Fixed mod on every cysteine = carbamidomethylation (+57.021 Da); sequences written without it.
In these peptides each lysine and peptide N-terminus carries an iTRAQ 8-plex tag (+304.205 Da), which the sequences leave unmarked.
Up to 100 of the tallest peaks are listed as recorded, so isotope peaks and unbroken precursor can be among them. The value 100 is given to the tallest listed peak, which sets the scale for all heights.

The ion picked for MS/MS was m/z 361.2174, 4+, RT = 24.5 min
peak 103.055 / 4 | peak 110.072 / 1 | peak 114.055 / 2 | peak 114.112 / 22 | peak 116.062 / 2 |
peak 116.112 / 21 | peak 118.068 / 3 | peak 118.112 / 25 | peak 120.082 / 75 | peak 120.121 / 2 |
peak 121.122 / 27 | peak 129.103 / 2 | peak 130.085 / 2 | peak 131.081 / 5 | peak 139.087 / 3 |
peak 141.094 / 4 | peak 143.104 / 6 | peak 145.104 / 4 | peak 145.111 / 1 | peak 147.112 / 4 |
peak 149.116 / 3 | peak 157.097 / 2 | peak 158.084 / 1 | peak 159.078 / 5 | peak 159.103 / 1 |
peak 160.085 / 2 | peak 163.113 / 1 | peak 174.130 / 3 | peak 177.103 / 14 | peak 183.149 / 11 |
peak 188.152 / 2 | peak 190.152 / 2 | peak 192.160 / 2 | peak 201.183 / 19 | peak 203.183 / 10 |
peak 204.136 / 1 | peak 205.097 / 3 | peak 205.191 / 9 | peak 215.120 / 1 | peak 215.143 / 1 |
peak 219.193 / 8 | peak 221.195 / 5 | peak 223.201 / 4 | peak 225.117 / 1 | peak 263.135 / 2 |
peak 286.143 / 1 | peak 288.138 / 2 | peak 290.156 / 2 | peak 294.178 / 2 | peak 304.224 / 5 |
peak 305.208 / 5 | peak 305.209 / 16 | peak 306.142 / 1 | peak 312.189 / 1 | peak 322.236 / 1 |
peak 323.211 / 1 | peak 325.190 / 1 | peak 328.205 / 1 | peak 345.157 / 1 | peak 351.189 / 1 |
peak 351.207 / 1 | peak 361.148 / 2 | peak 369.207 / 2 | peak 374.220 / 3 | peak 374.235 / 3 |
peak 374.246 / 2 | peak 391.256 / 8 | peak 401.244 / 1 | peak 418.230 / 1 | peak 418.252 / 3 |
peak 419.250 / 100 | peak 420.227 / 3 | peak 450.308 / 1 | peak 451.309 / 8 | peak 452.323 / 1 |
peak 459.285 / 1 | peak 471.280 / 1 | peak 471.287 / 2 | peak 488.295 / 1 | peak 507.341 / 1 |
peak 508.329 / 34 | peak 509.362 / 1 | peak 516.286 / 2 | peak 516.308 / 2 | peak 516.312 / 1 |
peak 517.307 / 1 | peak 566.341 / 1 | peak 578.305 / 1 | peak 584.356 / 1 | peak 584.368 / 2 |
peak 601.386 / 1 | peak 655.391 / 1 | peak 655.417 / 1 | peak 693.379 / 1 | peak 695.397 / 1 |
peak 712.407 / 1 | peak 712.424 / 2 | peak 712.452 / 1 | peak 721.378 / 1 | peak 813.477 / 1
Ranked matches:
#1 NPITGFGK (probable)
PTMs: only the fixed ones | Calculated mass: 1440.8550 Da | Error: -10.1 ppm | Backbone bonds with an ion: 7 of 7 | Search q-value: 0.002 | Protein match: LIM zinc-binding domain-containing protein (FHL1, A0ABI7WN21) | Protein positions: 272-279 | Organism: Felis catus
Fragment annotation: y1 (451.309), y2 (508.329), y3 (655.417), y3++ (328.205), y4 (712.424), y5 (813.477), b1 (419.250), b2 (516.308), y4-NH3 (695.397), a1 (391.256), a3 (601.386), int. PIT-H2O (294.178), int. TGF (306.142), int. PIT (312.189), whole tag (305.209), tag reporter (114.112), tag reporter (116.112), tag reporter (118.112), tag reporter (120.121), tag reporter (121.122), b2 M+1 (517.307)

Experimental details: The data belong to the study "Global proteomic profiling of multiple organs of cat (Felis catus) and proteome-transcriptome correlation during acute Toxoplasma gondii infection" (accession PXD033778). The sample was prepared from Felis catus. Proteolysis was carried out with trypsin. Recorded on TripleTOF 5600.